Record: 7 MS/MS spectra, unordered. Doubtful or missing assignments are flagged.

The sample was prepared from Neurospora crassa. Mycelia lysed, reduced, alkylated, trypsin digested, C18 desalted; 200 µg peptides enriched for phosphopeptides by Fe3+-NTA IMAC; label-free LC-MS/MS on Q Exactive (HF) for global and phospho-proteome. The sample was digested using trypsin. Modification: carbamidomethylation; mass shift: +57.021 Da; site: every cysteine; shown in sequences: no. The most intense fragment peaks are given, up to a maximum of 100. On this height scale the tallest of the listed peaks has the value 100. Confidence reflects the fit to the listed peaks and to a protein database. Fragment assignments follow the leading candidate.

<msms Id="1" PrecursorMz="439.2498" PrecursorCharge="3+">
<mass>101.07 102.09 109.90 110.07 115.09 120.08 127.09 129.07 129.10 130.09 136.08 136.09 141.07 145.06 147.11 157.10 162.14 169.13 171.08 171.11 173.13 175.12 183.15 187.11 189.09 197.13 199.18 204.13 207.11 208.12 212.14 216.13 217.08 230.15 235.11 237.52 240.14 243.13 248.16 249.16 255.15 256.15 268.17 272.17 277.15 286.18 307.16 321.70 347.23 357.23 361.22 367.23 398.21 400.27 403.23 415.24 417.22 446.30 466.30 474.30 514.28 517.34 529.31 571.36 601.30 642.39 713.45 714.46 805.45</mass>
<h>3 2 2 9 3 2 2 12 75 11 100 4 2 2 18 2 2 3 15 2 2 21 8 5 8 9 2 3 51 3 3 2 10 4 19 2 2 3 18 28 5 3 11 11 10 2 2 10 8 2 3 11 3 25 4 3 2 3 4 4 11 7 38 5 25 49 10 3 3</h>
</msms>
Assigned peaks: 147.11 is y1 +K, 248.16 is y2 +T, 347.23 is y3 +V, 446.30 is y4 +V, 517.34 is y5 +A, 713.45 is y7 +PV, 357.23 is y7(2+), 217.08 is b2 +TD, 129.10 is y1-H2O, 130.09 is y1-NH3, 230.15 is y2-H2O, 189.09 is a2
Rank 1: TDNGSKPVAVVTK
Conf.: good

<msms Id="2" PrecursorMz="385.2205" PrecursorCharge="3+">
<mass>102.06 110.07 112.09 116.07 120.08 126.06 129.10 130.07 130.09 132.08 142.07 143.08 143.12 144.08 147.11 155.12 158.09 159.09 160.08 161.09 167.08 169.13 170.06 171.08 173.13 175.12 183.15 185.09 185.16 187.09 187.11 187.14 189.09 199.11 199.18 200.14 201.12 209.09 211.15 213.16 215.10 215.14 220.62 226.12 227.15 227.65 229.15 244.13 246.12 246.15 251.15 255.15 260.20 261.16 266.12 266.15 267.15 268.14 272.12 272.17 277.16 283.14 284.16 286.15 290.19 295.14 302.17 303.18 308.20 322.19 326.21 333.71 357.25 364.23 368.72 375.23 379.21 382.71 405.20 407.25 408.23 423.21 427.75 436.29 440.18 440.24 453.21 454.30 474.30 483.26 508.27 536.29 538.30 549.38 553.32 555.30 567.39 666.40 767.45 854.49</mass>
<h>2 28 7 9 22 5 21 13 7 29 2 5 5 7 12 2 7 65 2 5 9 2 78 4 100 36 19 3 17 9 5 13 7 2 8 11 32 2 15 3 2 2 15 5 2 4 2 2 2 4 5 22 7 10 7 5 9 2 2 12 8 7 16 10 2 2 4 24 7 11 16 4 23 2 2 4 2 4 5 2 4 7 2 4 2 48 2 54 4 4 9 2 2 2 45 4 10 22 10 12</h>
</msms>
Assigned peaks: 175.12 is y1 +R, 303.18 is y2 +Q, 440.24 is y3 +H, 220.62 is y3(2+), 553.32 is y4 +L, 277.16 is y4(2+), 666.40 is y5 +L, 333.71 is y5(2+), 767.45 is y6 +T, 854.49 is y7 +S, 427.75 is y7(2+), 158.09 is y1-NH3, 286.15 is y2-NH3, 423.21 is y3-NH3, 536.29 is y4-NH3, 375.23 is y6-H2O(2+), 272.17 is a2, 284.16 is int. LST-H2O, 302.17 is int. LST, 364.23 is int. LLH, 379.21 is int. LHQ, 110.07 is Imm-H, 112.09 is Imm-R-NH3, 159.09 is Imm-W
Rank 1: WLSTLLHQR
Conf.: firm

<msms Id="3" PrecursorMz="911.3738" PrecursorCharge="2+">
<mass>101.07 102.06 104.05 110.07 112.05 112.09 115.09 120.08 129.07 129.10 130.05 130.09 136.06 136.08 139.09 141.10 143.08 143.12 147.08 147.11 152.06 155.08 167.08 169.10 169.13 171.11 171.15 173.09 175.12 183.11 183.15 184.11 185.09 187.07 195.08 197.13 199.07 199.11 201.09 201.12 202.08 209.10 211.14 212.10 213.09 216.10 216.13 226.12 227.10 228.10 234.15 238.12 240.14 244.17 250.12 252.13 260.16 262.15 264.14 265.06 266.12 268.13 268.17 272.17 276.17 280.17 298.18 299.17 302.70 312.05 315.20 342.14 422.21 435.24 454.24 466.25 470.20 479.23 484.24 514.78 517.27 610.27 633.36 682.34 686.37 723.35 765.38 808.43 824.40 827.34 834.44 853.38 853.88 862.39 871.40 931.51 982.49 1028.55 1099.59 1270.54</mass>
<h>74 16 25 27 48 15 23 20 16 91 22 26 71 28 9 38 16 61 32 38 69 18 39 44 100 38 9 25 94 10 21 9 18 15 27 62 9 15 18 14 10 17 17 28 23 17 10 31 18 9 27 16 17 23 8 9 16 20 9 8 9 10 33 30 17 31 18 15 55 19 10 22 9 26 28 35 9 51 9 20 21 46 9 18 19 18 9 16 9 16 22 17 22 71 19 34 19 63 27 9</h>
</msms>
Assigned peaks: 147.11 is y1 +K, 234.15 is y2 +S, 422.21 is y4 +GM, 479.23 is y5 +G, 610.27 is y6 +M, 723.35 is y7 +L, 824.40 is y8 +T, 171.11 is b2 +GI, 299.17 is b3 +Q, 129.10 is y1-H2O, 130.09 is y1-NH3, 216.13 is y2-H2O, 143.12 is a2, 862.39 is parent-H3PO4(2+), 101.07 is Imm-Q, 104.05 is Imm-M
Rank 1: GIQT[Phospho]DSDSNTLMGGMSK
Conf.: tentative
Could also be: GIQTDSDS[Phospho]NTLMGGMSK - speculative; GIQTDS[Phospho]DSNTLMGGMSK - speculative

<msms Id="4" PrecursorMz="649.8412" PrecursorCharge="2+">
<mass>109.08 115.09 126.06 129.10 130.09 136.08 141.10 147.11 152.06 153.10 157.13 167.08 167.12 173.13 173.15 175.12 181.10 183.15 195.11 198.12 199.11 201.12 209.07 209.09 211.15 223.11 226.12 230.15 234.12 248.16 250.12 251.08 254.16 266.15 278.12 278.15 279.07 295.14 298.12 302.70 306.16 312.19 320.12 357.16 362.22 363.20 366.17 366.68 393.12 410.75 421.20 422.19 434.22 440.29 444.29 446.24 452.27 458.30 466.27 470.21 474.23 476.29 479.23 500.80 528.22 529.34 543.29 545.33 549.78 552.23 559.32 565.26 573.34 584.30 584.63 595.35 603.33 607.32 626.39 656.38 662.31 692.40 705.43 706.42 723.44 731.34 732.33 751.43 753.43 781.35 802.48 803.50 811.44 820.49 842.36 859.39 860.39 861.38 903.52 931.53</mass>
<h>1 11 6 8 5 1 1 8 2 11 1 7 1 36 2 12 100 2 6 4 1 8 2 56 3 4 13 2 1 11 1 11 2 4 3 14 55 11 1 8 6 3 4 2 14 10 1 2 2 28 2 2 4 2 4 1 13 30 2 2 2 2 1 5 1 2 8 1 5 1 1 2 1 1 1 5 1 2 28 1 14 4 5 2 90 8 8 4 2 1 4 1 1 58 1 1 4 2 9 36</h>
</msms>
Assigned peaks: 147.11 is y1 +K, 248.16 is y2 +T, 458.30 is y4 +PL, 529.34 is y5 +A, 626.39 is y6 +P, 723.44 is y7 +P, 362.22 is y7(2+), 820.49 is y8 +P, 410.75 is y8(2+), 549.78 is y10(2+) +PT[Phospho], 201.12 is b2 +SL, 129.10 is y1-H2O, 130.09 is y1-NH3, 230.15 is y2-H2O, 440.29 is y4-H2O, 705.43 is y7-H2O, 802.48 is y8-H2O, 452.27 is y9-H3PO4(2+), 500.80 is y10-H3PO4(2+), 173.13 is a2, 167.12 is int. PP-CO, 183.15 is int. LP-CO, 195.11 is int. PP, 211.15 is int. LP, 251.08 is int. PT[Phospho]-CO, 266.15 is int. PPA, 279.07 is int. PT[Phospho], 312.19 is int. PLT, 363.20 is int. PPPA, 476.29 is int. PPAPL, 573.34 is int. PPPAPL
Rank 1: SLPT[Phospho]PPPAPLTK
Conf.: firm

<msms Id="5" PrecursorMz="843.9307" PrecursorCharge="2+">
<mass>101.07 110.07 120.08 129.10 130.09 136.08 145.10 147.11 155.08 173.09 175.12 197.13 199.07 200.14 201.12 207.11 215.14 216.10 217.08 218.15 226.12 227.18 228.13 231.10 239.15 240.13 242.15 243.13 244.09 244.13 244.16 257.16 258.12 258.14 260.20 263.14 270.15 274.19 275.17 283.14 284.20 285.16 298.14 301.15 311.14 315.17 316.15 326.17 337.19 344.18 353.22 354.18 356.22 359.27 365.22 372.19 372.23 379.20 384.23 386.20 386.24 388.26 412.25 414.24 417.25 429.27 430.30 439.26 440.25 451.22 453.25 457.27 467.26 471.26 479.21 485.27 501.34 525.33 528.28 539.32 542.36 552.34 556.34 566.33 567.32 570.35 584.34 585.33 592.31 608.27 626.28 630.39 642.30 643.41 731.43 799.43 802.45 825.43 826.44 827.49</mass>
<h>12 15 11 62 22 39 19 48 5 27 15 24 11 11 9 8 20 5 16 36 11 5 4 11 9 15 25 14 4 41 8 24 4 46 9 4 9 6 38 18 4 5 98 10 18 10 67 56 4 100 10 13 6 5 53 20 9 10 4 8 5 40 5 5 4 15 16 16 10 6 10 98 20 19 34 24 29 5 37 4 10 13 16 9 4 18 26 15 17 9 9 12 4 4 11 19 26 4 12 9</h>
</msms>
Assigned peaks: 147.11 is y1 +K, 275.17 is y2 +Q, 372.23 is y3 +P, 592.31 is y5 +YG, 802.45 is y7 +PI, 173.09 is b2 +TA, 244.13 is b3 +A, 129.10 is y1-H2O, 130.09 is y1-NH3, 257.16 is y2-H2O, 258.14 is y2-NH3, 155.08 is b2-H2O, 226.12 is b3-H2O, 145.10 is a2, 101.07 is Imm-Q, 110.07 is Imm-H, 136.08 is Imm-Y
Rank 1: TAAYLNNHPIYGPQK
Conf.: firm

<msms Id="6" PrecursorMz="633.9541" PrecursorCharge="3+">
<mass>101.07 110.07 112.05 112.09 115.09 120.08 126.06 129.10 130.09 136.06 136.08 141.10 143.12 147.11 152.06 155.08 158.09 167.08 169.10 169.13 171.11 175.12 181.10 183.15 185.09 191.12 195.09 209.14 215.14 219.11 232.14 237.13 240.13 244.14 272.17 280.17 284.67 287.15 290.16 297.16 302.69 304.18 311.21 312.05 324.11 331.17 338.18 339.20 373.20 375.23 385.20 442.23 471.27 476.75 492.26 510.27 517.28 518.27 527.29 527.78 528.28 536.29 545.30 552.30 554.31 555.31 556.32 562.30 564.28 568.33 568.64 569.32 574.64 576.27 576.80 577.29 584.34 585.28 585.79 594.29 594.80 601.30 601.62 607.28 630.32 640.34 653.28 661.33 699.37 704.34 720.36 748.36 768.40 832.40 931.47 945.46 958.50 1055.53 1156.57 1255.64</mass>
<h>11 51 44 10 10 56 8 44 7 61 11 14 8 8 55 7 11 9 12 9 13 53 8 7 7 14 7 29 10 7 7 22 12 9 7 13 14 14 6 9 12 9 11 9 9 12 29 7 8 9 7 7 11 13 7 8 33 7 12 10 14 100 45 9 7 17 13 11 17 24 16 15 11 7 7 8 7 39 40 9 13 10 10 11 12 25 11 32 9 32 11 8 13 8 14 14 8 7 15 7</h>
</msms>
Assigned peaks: 175.12 is y1 +R, 562.30 is y6, 748.36 is y8 +AD, 958.50 is y10 +PL, 1055.53 is y11 +P, 528.28 is y11(2+), 576.80 is y12(2+) +P, 324.11 is b2 +S[Phospho]R, 158.09 is y1-NH3, 244.14 is y2-H2O, 601.30 is parent-H3PO4(3+), 112.09 is Imm-R-NH3
Rank 1: S[Phospho]RTRS[Phospho]PPPLADAATGSR
Conf.: tentative
Could also be: SRT[Phospho]RS[Phospho]PPPLADAATGSR - speculative; S[Phospho]RT[Phospho]RSPPPLADAATGSR - speculative

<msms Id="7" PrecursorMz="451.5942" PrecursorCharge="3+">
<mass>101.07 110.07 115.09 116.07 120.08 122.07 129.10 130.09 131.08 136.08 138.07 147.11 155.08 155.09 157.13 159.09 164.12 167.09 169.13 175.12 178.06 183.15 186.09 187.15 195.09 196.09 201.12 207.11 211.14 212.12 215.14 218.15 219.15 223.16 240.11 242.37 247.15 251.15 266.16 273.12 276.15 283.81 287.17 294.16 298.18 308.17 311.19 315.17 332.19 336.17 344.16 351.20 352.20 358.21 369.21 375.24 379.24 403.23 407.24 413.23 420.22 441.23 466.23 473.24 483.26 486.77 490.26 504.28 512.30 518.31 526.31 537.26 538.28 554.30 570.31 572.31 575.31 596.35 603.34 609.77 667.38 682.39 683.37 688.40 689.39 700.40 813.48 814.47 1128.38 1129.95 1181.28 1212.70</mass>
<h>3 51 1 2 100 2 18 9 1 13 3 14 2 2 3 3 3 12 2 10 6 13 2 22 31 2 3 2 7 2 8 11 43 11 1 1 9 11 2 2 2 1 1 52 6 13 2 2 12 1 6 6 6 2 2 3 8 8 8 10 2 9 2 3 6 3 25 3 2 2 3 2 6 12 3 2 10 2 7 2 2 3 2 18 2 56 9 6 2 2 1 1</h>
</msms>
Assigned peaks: 147.11 is y1 +K, 218.15 is y2 +A, 332.19 is y3 +N, 490.26 is y5 +SA, 603.34 is y6 +I, 700.40 is y7 +P, 813.48 is y8 +L, 407.24 is y8(2+), 504.28 is y10(2+) +GH, 247.15 is b2 +VF, 403.23 is b4 +VG, 129.10 is y1-H2O, 130.09 is y1-NH3, 201.12 is y2-NH3, 315.17 is y3-NH3, 473.24 is y5-NH3, 682.39 is y7-H2O, 683.37 is y7-NH3, 219.15 is a2, 375.24 is a4, 167.09 is int. GH-CO, 183.15 is int. LP-CO, 186.09 is int. AN, 195.09 is int. GH, 211.14 is int. LP, 223.16 is int. HL-CO, 251.15 is int. HL, 273.12 is int. SAN, 294.16 is int. VGH, 298.18 is int. PIS, 308.17 is int. GHL, 344.16 is int. SANA, 369.21 is int. PISA, 441.23 is int. FVGH, 483.26 is int. PISAN, 110.07 is Imm-H, 120.08 is Imm-F
Rank 1: VFVGHLPISANAK
Conf.: firm